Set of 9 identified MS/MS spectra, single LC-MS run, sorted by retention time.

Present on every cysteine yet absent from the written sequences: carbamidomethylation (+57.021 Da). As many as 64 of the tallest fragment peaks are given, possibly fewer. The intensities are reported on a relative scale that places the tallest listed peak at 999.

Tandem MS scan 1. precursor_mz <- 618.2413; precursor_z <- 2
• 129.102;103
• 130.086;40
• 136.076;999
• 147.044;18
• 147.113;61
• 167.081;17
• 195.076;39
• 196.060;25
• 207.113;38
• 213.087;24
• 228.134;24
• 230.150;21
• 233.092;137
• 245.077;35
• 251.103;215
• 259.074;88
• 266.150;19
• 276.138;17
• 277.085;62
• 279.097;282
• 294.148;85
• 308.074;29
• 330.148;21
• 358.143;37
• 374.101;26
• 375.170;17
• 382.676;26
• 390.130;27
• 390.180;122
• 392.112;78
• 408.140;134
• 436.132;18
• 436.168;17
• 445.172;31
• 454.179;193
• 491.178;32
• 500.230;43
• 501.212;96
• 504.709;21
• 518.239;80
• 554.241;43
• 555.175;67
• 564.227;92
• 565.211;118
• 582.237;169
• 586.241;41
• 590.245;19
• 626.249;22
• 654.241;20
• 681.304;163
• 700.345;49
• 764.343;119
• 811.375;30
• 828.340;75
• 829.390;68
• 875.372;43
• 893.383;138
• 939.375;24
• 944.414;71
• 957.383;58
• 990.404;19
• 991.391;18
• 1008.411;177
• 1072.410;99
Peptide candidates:
#1 YDEM(ox)VQCM(ox)K (99%)
Error: +1.0 ppm | Bond coverage: 8 of 8 | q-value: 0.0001 | Measured neutral mass: 1234.468 Da
Ion assignments:
• 129.102;103 "y1-H2O"
• 130.086;40 "y1-NH3"
• 136.076;999 "imm(Y)"
• 147.044;18 "none"
• 147.113;61 "y1"
• 167.081;17 "none"
• 195.076;39 "none"
• 196.060;25 "none"
• 207.113;38 "none"
• 213.087;24 "none"
• 228.134;24 "VQ internal"
• 230.150;21 "y2-CH4SO"
• 233.092;137 "none"
• 245.077;35 "DE internal"
• 251.103;215 "a2"
• 259.074;88 "EM(ox)-H2O internal"
• 266.150;19 "none"
• 276.138;17 "y2-H2O"
• 277.085;62 "EM(ox) internal"
• 279.097;282 "b2"
• 294.148;85 "y2"
• 308.074;29 "CM(ox) internal"
• 330.148;21 "none"
• 358.143;37 "none"
• 374.101;26 "DEM(ox)-H2O internal"
• 375.170;17 "M(ox)VQ internal"
• 382.676;26 "none"
• 390.130;27 "b3-H2O"
• 390.180;122 "y3-CH4SO"
• 392.112;78 "DEM(ox) internal"
• 408.140;134 "b3"
• 436.132;18 "QCM(ox) internal"
• 436.168;17 "y3-H2O"
• 445.172;31 "none"
• 454.179;193 "y3"
• 491.178;32 "b4-CH4SO"
• 500.230;43 "none"
• 501.212;96 "none"
• 504.709;21 "none"
• 518.239;80 "y4-CH4SO"
• 554.241;43 "none"
• 555.175;67 "b4"
• 564.227;92 "y4-H2O"
• 565.211;118 "y4-NH3"
• 582.237;169 "y4"
• 586.241;41 "prec-CH4SO++"
• 590.245;19 "b5-CH4SO"
• 626.249;22 "a5"
• 654.241;20 "b5"
• 681.304;163 "y5"
• 700.345;49 "none"
• 764.343;119 "y6-CH4SO"
• 811.375;30 "none"
• 828.340;75 "y6"
• 829.390;68 "none"
• 875.372;43 "none"
• 893.383;138 "y7-CH4SO"
• 939.375;24 "y7-H2O"
• 944.414;71 "none"
• 957.383;58 "y7"
• 990.404;19 "none"
• 991.391;18 "none"
• 1008.411;177 "y8-CH4SO"
• 1072.410;99 "y8"

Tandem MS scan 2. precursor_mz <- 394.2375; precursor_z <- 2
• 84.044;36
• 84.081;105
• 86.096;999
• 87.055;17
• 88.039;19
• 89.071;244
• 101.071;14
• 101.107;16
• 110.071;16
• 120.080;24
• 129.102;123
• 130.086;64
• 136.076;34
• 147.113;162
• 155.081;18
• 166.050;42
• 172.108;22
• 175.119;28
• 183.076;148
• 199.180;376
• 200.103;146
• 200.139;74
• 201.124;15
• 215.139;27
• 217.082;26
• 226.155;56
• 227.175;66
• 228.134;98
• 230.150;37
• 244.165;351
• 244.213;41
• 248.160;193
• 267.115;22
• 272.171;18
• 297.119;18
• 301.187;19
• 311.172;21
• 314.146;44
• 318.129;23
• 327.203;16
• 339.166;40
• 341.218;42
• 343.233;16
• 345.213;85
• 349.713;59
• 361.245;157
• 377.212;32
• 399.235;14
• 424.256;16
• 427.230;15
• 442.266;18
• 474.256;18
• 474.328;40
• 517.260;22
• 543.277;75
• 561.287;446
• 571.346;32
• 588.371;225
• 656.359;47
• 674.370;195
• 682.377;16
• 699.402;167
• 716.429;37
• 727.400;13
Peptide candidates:
#1 AQNILTK (99%)
Error: +0.6 ppm | Bond coverage: 6 of 6 | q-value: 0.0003 | Measured neutral mass: 786.460 Da
Ion assignments:
• 84.044;36 "imm(Q-NH3)"
• 84.081;105 "imm(K-NH3)"
• 86.096;999 "imm(L/I)"
• 87.055;17 "imm(N)"
• 88.039;19 "none"
• 89.071;244 "none"
• 101.071;14 "imm(Q)"
• 101.107;16 "imm(K)"
• 110.071;16 "none"
• 120.080;24 "none"
• 129.102;123 "y1-H2O"
• 130.086;64 "y1-NH3"
• 136.076;34 "none"
• 147.113;162 "y1"
• 155.081;18 "none"
• 166.050;42 "none"
• 172.108;22 "a2"
• 175.119;28 "none"
• 183.076;148 "b2-NH3"
• 199.180;376 "IL-CO internal"
• 200.103;146 "b2"
• 200.139;74 "NI-CO internal"
• 201.124;15 "none"
• 215.139;27 "LT internal"
• 217.082;26 "none"
• 226.155;56 "none"
• 227.175;66 "IL internal"
• 228.134;98 "NI internal"
• 230.150;37 "y2-H2O"
• 244.165;351 "none"
• 244.213;41 "none"
• 248.160;193 "y2"
• 267.115;22 "none"
• 272.171;18 "none"
• 297.119;18 "b3-NH3"
• 301.187;19 "none"
• 311.172;21 "none"
• 314.146;44 "b3"
• 318.129;23 "none"
• 327.203;16 "none"
• 339.166;40 "none"
• 341.218;42 "NIL internal"
• 343.233;16 "y3-H2O"
• 345.213;85 "none"
• 349.713;59 "y6-H2O++"
• 361.245;157 "y3"
• 377.212;32 "none"
• 399.235;14 "a4"
• 424.256;16 "none"
• 427.230;15 "b4"
• 442.266;18 "NILT internal"
• 474.256;18 "none"
• 474.328;40 "y4"
• 517.260;22 "none"
• 543.277;75 "none"
• 561.287;446 "none"
• 571.346;32 "y5-NH3"
• 588.371;225 "y5"
• 656.359;47 "none"
• 674.370;195 "none"
• 682.377;16 "none"
• 699.402;167 "y6-NH3"
• 716.429;37 "y6"
• 727.400;13 "none"

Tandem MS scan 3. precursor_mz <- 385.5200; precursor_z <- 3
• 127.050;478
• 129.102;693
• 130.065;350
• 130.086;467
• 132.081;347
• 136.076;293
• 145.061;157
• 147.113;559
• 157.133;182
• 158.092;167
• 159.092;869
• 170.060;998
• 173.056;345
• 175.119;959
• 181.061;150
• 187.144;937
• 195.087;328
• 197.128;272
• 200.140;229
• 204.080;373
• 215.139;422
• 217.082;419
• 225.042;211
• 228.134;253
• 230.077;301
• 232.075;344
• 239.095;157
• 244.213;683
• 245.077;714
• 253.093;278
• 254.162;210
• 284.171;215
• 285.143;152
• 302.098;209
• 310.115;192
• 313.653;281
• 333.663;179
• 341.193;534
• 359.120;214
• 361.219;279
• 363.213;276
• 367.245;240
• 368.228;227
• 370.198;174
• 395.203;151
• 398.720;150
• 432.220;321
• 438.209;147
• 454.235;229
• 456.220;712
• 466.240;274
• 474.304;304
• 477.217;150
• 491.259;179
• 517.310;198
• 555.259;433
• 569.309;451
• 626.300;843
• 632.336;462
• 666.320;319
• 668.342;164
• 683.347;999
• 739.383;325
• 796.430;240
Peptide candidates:
#1 GGDEINLDGHK (99%)
Error: +1.6 ppm | Bond coverage: 8 of 10 | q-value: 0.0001 | Measured neutral mass: 1153.538 Da
Ion assignments:
• 127.050;478 "none"
• 129.102;693 "y1-H2O"
• 130.065;350 "none"
• 130.086;467 "y1-NH3"
• 132.081;347 "none"
• 136.076;293 "none"
• 145.061;157 "none"
• 147.113;559 "y1"
• 157.133;182 "none"
• 158.092;167 "none"
• 159.092;869 "none"
• 170.060;998 "none"
• 173.056;345 "none"
• 175.119;959 "none"
• 181.061;150 "none"
• 187.144;937 "none"
• 195.087;328 "none"
• 197.128;272 "none"
• 200.140;229 "none"
• 204.080;373 "none"
• 215.139;422 "none"
• 217.082;419 "none"
• 225.042;211 "none"
• 228.134;253 "none"
• 230.077;301 "b3"
• 232.075;344 "none"
• 239.095;157 "none"
• 244.213;683 "none"
• 245.077;714 "none"
• 253.093;278 "none"
• 254.162;210 "none"
• 284.171;215 "y2"
• 285.143;152 "none"
• 302.098;209 "GDE internal"
• 310.115;192 "DGH internal"
• 313.653;281 "none"
• 333.663;179 "y6-NH3++"
• 341.193;534 "y3"
• 359.120;214 "b4"
• 361.219;279 "none"
• 363.213;276 "none"
• 367.245;240 "none"
• 368.228;227 "none"
• 370.198;174 "none"
• 395.203;151 "none"
• 398.720;150 "y7++"
• 432.220;321 "none"
• 438.209;147 "y4-H2O"
• 454.235;229 "y8-H2O++"
• 456.220;712 "y4"
• 466.240;274 "none"
• 474.304;304 "none"
• 477.217;150 "none"
• 491.259;179 "none"
• 517.310;198 "none"
• 555.259;433 "none"
• 569.309;451 "y5"
• 626.300;843 "none"
• 632.336;462 "none"
• 666.320;319 "y6-NH3"
• 668.342;164 "none"
• 683.347;999 "y6"
• 739.383;325 "none"
• 796.430;240 "y7"

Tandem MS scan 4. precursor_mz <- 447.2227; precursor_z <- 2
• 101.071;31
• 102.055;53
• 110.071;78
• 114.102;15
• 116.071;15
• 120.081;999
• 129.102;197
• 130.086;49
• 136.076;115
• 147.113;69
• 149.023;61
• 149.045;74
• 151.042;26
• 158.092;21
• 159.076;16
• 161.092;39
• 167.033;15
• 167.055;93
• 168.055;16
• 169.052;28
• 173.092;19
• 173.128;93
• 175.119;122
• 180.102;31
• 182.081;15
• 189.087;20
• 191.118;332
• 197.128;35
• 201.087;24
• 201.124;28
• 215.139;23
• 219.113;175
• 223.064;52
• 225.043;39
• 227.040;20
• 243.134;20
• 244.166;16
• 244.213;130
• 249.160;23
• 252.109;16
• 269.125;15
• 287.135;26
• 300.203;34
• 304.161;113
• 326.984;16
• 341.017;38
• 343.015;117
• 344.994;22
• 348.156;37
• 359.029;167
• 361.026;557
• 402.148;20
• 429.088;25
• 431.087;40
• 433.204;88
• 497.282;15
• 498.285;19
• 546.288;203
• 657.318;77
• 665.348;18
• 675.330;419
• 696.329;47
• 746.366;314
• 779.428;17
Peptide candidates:
#1 FAEIEER (99%)
Error: +2.0 ppm | Bond coverage: 6 of 6 | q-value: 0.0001 | Measured neutral mass: 892.431 Da
Ion assignments:
• 101.071;31 "none"
• 102.055;53 "imm(E)"
• 110.071;78 "none"
• 114.102;15 "none"
• 116.071;15 "none"
• 120.081;999 "imm(F)"
• 129.102;197 "none"
• 130.086;49 "none"
• 136.076;115 "none"
• 147.113;69 "none"
• 149.023;61 "none"
• 149.045;74 "none"
• 151.042;26 "none"
• 158.092;21 "y1-NH3"
• 159.076;16 "none"
• 161.092;39 "none"
• 167.033;15 "none"
• 167.055;93 "none"
• 168.055;16 "none"
• 169.052;28 "none"
• 173.092;19 "AE-CO internal"
• 173.128;93 "none"
• 175.119;122 "y1"
• 180.102;31 "none"
• 182.081;15 "none"
• 189.087;20 "none"
• 191.118;332 "a2"
• 197.128;35 "none"
• 201.087;24 "AE internal"
• 201.124;28 "none"
• 215.139;23 "EI-CO internal"
• 219.113;175 "b2"
• 223.064;52 "none"
• 225.043;39 "none"
• 227.040;20 "none"
• 243.134;20 "EI internal"
• 244.166;16 "none"
• 244.213;130 "none"
• 249.160;23 "none"
• 252.109;16 "none"
• 269.125;15 "none"
• 287.135;26 "y2-NH3"
• 300.203;34 "none"
• 304.161;113 "y2"
• 326.984;16 "none"
• 341.017;38 "none"
• 343.015;117 "none"
• 344.994;22 "none"
• 348.156;37 "b3"
• 359.029;167 "none"
• 361.026;557 "none"
• 402.148;20 "none"
• 429.088;25 "none"
• 431.087;40 "none"
• 433.204;88 "y3"
• 497.282;15 "none"
• 498.285;19 "none"
• 546.288;203 "y4"
• 657.318;77 "y5-H2O"
• 665.348;18 "none"
• 675.330;419 "y5"
• 696.329;47 "none"
• 746.366;314 "y6"
• 779.428;17 "none"

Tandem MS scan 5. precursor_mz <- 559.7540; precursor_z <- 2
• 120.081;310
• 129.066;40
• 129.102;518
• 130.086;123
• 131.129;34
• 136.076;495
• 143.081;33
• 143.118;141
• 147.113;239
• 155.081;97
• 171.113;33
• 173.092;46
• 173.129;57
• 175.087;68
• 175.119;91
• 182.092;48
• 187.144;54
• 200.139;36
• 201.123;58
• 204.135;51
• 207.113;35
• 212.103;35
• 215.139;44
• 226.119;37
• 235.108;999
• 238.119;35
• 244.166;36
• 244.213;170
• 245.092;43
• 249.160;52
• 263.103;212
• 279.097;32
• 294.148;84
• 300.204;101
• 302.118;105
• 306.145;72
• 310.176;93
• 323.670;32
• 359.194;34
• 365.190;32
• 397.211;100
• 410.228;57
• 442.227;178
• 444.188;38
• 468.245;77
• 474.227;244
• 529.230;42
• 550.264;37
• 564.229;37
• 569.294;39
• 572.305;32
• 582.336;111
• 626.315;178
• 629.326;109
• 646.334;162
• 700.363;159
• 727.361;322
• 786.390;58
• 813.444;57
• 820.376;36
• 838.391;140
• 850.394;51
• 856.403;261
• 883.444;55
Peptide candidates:
#1 DFETGTASYK (99%)
Error: +0.6 ppm | Bond coverage: 8 of 9 | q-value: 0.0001 | Measured neutral mass: 1117.493 Da
Ion assignments:
• 120.081;310 "imm(F)"
• 129.066;40 "none"
• 129.102;518 "y1-H2O"
• 130.086;123 "y1-NH3"
• 131.129;34 "none"
• 136.076;495 "imm(Y)"
• 143.081;33 "none"
• 143.118;141 "none"
• 147.113;239 "y1"
• 155.081;97 "TA-H2O internal"
• 171.113;33 "none"
• 173.092;46 "TA internal"
• 173.129;57 "none"
• 175.087;68 "none"
• 175.119;91 "none"
• 182.092;48 "none"
• 187.144;54 "none"
• 200.139;36 "none"
• 201.123;58 "none"
• 204.135;51 "none"
• 207.113;35 "none"
• 212.103;35 "none"
• 215.139;44 "none"
• 226.119;37 "none"
• 235.108;999 "a2"
• 238.119;35 "none"
• 244.166;36 "none"
• 244.213;170 "none"
• 245.092;43 "b2-H2O"
• 249.160;52 "none"
• 263.103;212 "b2"
• 279.097;32 "none"
• 294.148;84 "none"
• 300.204;101 "none"
• 302.118;105 "none"
• 306.145;72 "none"
• 310.176;93 "y2"
• 323.670;32 "none"
• 359.194;34 "none"
• 365.190;32 "none"
• 397.211;100 "y3"
• 410.228;57 "none"
• 442.227;178 "none"
• 444.188;38 "none"
• 468.245;77 "y4"
• 474.227;244 "none"
• 529.230;42 "none"
• 550.264;37 "none"
• 564.229;37 "none"
• 569.294;39 "y5"
• 572.305;32 "none"
• 582.336;111 "none"
• 626.315;178 "y6"
• 629.326;109 "none"
• 646.334;162 "none"
• 700.363;159 "none"
• 727.361;322 "y7"
• 786.390;58 "none"
• 813.444;57 "none"
• 820.376;36 "none"
• 838.391;140 "y8-H2O"
• 850.394;51 "none"
• 856.403;261 "y8"
• 883.444;55 "none"

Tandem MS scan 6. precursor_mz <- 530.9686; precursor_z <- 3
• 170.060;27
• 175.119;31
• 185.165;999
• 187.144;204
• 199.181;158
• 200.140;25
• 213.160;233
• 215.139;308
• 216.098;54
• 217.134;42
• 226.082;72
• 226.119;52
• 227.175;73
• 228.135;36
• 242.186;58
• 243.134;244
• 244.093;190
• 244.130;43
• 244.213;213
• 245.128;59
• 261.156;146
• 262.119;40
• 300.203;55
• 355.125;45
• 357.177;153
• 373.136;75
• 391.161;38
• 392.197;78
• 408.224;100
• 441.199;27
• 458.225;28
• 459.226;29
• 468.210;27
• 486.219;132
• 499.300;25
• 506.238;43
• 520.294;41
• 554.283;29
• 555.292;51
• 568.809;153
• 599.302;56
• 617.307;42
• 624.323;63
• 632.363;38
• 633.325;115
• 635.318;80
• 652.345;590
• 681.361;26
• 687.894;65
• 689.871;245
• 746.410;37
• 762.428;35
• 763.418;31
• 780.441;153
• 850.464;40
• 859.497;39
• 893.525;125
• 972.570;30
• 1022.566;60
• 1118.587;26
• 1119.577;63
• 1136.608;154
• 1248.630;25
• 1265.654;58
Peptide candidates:
#1 VILENELKPFFNK (99%)
Error: +1.4 ppm | Bond coverage: 11 of 12 | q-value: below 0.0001 | Measured neutral mass: 1589.884 Da
Ion assignments:
• 170.060;27 "none"
• 175.119;31 "none"
• 185.165;999 "a2"
• 187.144;204 "none"
• 199.181;158 "IL-CO internal"
• 200.140;25 "none"
• 213.160;233 "b2"
• 215.139;308 "LE-CO internal"
• 216.098;54 "EN-CO internal"
• 217.134;42 "PF-CO internal"
• 226.082;72 "EN-H2O internal"
• 226.119;52 "none"
• 227.175;73 "IL internal"
• 228.135;36 "none"
• 242.186;58 "LK internal"
• 243.134;244 "LE internal"
• 244.093;190 "EN internal"
• 244.130;43 "y2-NH3"
• 244.213;213 "none"
• 245.128;59 "PF internal"
• 261.156;146 "y2"
• 262.119;40 "FN internal"
• 300.203;55 "none"
• 355.125;45 "ENE-H2O internal"
• 357.177;153 "LEN internal"
• 373.136;75 "ENE internal"
• 391.161;38 "none"
• 392.197;78 "PFF internal"
• 408.224;100 "y3"
• 441.199;27 "none"
• 458.225;28 "none"
• 459.226;29 "none"
• 468.210;27 "none"
• 486.219;132 "LENE internal"
• 499.300;25 "none"
• 506.238;43 "PFFN internal"
• 520.294;41 "KPFF internal"
• 554.283;29 "none"
• 555.292;51 "y4"
• 568.809;153 "y9++"
• 599.302;56 "none"
• 617.307;42 "none"
• 624.323;63 "y10-H2O++"
• 632.363;38 "none"
• 633.325;115 "y10++"
• 635.318;80 "y5-NH3"
• 652.345;590 "y5"
• 681.361;26 "y11-NH3++"
• 687.894;65 "none"
• 689.871;245 "y11++"
• 746.410;37 "y12++"
• 762.428;35 "none"
• 763.418;31 "y6-NH3"
• 780.441;153 "y6"
• 850.464;40 "none"
• 859.497;39 "none"
• 893.525;125 "y7"
• 972.570;30 "none"
• 1022.566;60 "y8"
• 1118.587;26 "none"
• 1119.577;63 "y9-NH3"
• 1136.608;154 "y9"
• 1248.630;25 "y10-NH3"
• 1265.654;58 "y10"

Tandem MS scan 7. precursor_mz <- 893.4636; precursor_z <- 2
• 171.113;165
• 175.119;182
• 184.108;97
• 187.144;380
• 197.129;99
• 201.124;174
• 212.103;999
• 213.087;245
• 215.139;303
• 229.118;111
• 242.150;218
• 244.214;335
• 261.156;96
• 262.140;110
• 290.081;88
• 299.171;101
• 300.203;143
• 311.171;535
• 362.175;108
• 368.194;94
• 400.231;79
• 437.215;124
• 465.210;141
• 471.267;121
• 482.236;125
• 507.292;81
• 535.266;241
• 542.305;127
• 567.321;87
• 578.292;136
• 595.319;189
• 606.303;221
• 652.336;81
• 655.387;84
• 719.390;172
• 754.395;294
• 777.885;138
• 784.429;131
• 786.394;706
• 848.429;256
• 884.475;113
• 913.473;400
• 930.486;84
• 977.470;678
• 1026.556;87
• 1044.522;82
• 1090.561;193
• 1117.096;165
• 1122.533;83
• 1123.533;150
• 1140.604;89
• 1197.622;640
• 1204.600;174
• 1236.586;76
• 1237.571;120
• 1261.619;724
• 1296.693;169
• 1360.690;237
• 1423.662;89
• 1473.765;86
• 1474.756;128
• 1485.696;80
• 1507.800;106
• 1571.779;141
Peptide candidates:
#1 LTPNVGNIEELAAAAM(ox)R (99%)
Error: +2.0 ppm | Bond coverage: 11 of 16 | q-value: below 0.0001 | Measured neutral mass: 1784.913 Da
Ion assignments:
• 171.113;165 "none"
• 175.119;182 "y1"
• 184.108;97 "none"
• 187.144;380 "a2"
• 197.129;99 "b2-H2O"
• 201.124;174 "none"
• 212.103;999 "none"
• 213.087;245 "none"
• 215.139;303 "b2"
• 229.118;111 "none"
• 242.150;218 "none"
• 244.214;335 "none"
• 261.156;96 "none"
• 262.140;110 "none"
• 290.081;88 "none"
• 299.171;101 "none"
• 300.203;143 "none"
• 311.171;535 "PNV internal"
• 362.175;108 "none"
• 368.194;94 "PNVG internal"
• 400.231;79 "y4-CH4SO"
• 437.215;124 "none"
• 465.210;141 "none"
• 471.267;121 "y5-CH4SO"
• 482.236;125 "PNVGN internal"
• 507.292;81 "b5-H2O"
• 535.266;241 "y5"
• 542.305;127 "y6-CH4SO"
• 567.321;87 "none"
• 578.292;136 "none"
• 595.319;189 "PNVGNI internal"
• 606.303;221 "y6"
• 652.336;81 "none"
• 655.387;84 "y7-CH4SO"
• 719.390;172 "y7"
• 754.395;294 "y15-CH4SO++"
• 777.885;138 "y15-NH3++"
• 784.429;131 "y8-CH4SO"
• 786.394;706 "y15++"
• 848.429;256 "y8"
• 884.475;113 "none"
• 913.473;400 "y9-CH4SO"
• 930.486;84 "none"
• 977.470;678 "y9"
• 1026.556;87 "y10-CH4SO"
• 1044.522;82 "none"
• 1090.561;193 "y10"
• 1117.096;165 "none"
• 1122.533;83 "none"
• 1123.533;150 "none"
• 1140.604;89 "y11-CH4SO"
• 1197.622;640 "y12-CH4SO"
• 1204.600;174 "y11"
• 1236.586;76 "none"
• 1237.571;120 "none"
• 1261.619;724 "y12"
• 1296.693;169 "y13-CH4SO"
• 1360.690;237 "y13"
• 1423.662;89 "none"
• 1473.765;86 "none"
• 1474.756;128 "none"
• 1485.696;80 "none"
• 1507.800;106 "none"
• 1571.779;141 "y15"

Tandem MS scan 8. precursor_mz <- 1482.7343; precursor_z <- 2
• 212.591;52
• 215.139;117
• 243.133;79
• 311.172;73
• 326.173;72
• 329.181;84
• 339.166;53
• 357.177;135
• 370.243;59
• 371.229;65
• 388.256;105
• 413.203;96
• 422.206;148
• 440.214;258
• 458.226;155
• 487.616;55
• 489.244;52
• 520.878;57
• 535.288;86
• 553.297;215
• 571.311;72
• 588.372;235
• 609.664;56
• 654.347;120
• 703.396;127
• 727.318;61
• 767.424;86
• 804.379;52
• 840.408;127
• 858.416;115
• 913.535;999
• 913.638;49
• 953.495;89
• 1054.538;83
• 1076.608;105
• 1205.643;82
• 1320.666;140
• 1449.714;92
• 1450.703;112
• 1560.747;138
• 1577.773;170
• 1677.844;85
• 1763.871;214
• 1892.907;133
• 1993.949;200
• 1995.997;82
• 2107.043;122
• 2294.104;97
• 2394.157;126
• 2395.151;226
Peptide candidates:
#1 EINTITGELTESVQEDEYPLDSIQIK (99%)
Error: +1.4 ppm | Bond coverage: 17 of 25 | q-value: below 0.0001 | Measured neutral mass: 2963.454 Da
Ion assignments:
• 212.591;52 "none"
• 215.139;117 "a2"
• 243.133;79 "b2"
• 311.172;73 "none"
• 326.173;72 "PLD internal"
• 329.181;84 "a3"
• 339.166;53 "b3-H2O"
• 357.177;135 "b3"
• 370.243;59 "y3-H2O"
• 371.229;65 "y3-NH3"
• 388.256;105 "y3"
• 413.203;96 "PLDS internal"
• 422.206;148 "none"
• 440.214;258 "b4-H2O"
• 458.226;155 "b4"
• 487.616;55 "none"
• 489.244;52 "none"
• 520.878;57 "none"
• 535.288;86 "none"
• 553.297;215 "b5-H2O"
• 571.311;72 "b5"
• 588.372;235 "y5"
• 609.664;56 "none"
• 654.347;120 "b6-H2O"
• 703.396;127 "y6"
• 727.318;61 "none"
• 767.424;86 "none"
• 804.379;52 "none"
• 840.408;127 "b8-H2O"
• 858.416;115 "b8"
• 913.535;999 "y8"
• 913.638;49 "none"
• 953.495;89 "b9-H2O"
• 1054.538;83 "b10-H2O"
• 1076.608;105 "y9"
• 1205.643;82 "y10"
• 1320.666;140 "y11"
• 1449.714;92 "y12"
• 1450.703;112 "none"
• 1560.747;138 "y13-NH3"
• 1577.773;170 "y13"
• 1677.844;85 "none"
• 1763.871;214 "y15"
• 1892.907;133 "y16"
• 1993.949;200 "y17"
• 1995.997;82 "none"
• 2107.043;122 "y18"
• 2294.104;97 "none"
• 2394.157;126 "y21"
• 2395.151;226 "y21 M+1"

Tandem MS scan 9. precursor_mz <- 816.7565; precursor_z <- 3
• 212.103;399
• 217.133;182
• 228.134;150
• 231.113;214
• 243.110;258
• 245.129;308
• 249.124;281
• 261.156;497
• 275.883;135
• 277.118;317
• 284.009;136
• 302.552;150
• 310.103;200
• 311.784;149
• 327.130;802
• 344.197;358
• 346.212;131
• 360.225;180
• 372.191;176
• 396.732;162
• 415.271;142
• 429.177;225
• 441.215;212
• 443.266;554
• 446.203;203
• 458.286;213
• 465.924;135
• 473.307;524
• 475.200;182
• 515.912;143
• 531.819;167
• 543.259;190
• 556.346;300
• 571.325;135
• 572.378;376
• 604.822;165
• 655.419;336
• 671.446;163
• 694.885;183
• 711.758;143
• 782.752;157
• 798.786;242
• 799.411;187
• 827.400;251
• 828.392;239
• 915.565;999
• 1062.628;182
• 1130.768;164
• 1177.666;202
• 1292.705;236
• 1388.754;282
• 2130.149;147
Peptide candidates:
#1 EFLNGANVTNPNDFPFVVLVNK (90%)
Error: -0.3 ppm | Bond coverage: 10 of 21 | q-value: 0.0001 | Measured neutral mass: 2447.248 Da
Ion assignments:
• 212.103;399 "NP internal"
• 217.133;182 "FP-CO internal"
• 228.134;150 "LN internal"
• 231.113;214 "none"
• 243.110;258 "NGA internal"
• 245.129;308 "FP internal"
• 249.124;281 "a2"
• 261.156;497 "y2"
• 275.883;135 "none"
• 277.118;317 "b2"
• 284.009;136 "none"
• 302.552;150 "none"
• 310.103;200 "none"
• 311.784;149 "none"
• 327.130;802 "PND internal"
• 344.197;358 "PFV internal"
• 346.212;131 "FVV internal"
• 360.225;180 "y3"
• 372.191;176 "b3-H2O"
• 396.732;162 "none"
• 415.271;142 "none"
• 429.177;225 "none"
• 441.215;212 "none"
• 443.266;554 "PFVV internal"
• 446.203;203 "none"
• 458.286;213 "y8++"
• 465.924;135 "none"
• 473.307;524 "y4"
• 475.200;182 "none"
• 515.912;143 "none"
• 531.819;167 "y9++"
• 543.259;190 "b5-H2O"
• 556.346;300 "PFVVL internal"
• 571.325;135 "none"
• 572.378;376 "y5"
• 604.822;165 "none"
• 655.419;336 "PFVVLV internal"
• 671.446;163 "y6"
• 694.885;183 "y12++"
• 711.758;143 "none"
• 782.752;157 "none"
• 798.786;242 "none"
• 799.411;187 "none"
• 827.400;251 "b8-H2O"
• 828.392;239 "b8-NH3"
• 915.565;999 "y8"
• 1062.628;182 "y9"
• 1130.768;164 "none"
• 1177.666;202 "y10"
• 1292.705;236 "none"
• 1388.754;282 "y12"
• 2130.149;147 "none"

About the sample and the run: This sample is of Entamoeba histolytica HM-1:IMSS origin. Sample details: strain: HM-1:IMSS; material: trophozoites; genotype: HA-EhRacM overexpression; treatment: DSP crosslinking; medium: BIS medium; extract: anti-HA co-immunoprecipitation eluate. Digestion protease: trypsin. MS instrument: Orbitrap Fusion Lumos.